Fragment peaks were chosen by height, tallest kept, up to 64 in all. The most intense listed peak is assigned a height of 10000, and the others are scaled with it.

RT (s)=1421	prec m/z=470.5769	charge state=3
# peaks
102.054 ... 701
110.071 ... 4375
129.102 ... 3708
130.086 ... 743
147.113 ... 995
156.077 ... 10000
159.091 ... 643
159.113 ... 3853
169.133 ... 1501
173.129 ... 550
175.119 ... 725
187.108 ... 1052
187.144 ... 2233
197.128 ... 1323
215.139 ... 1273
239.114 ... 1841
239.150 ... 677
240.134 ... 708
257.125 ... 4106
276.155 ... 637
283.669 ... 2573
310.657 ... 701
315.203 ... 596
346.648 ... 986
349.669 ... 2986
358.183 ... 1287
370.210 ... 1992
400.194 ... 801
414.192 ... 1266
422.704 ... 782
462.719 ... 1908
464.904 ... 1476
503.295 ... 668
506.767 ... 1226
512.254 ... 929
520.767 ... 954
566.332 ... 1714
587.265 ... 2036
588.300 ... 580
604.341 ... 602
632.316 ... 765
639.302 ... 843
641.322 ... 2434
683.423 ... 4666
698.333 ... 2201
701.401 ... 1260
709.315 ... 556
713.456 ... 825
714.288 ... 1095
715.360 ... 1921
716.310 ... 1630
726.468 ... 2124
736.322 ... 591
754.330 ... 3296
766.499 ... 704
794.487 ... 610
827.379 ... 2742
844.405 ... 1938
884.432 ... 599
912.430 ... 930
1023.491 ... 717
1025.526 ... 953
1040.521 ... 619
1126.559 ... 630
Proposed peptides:
1) KMRPSDEPVLTH [99%]
PTMs: none
Molecular formula: C60H100N18O19S
Calculated mass: 1408.7133 Da
Intensity explained: 57%
Backbone bonds with an ion: 6 of 11
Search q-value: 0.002
Stretches of unproven order: M2-D6, P8-V9
Peak labels: imm E (102.054); imm H (110.071); y_1 (156.077); internal-PV-28 (169.133); internal-LT-28 (187.144); internal-PV (197.128); internal-LT (215.139); y_2-18 (239.114); y_2 (257.125); y_5^2 (283.669); b_6-17^2 (349.669); b_6^2 (358.183); y_3 (370.210); b_7-17^2 (414.192); b_7^2 (422.704); b_8-17^2 (462.719); prec-17^3 (464.904); b_9-17^2 (512.254); b_9^2 (520.767); y_5 (566.332); y_11-18^2 (632.316); y_11^2 (641.322); b_6-17 (698.333); b_6 (715.360); b_7-17 (827.379); b_7 (844.405); b_9-17 (1023.491); b_9 (1040.521)

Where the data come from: Sample organism: Arabidopsis thaliana. Conditions of this sample: genotype: DCS1 overexpression (YFP tag); treatment: immunoprecipitation bait DCS1 (YFP tag). Digestion of the proteins employed trypsin. Instrument: Orbitrap Fusion (fragmentation by HCD).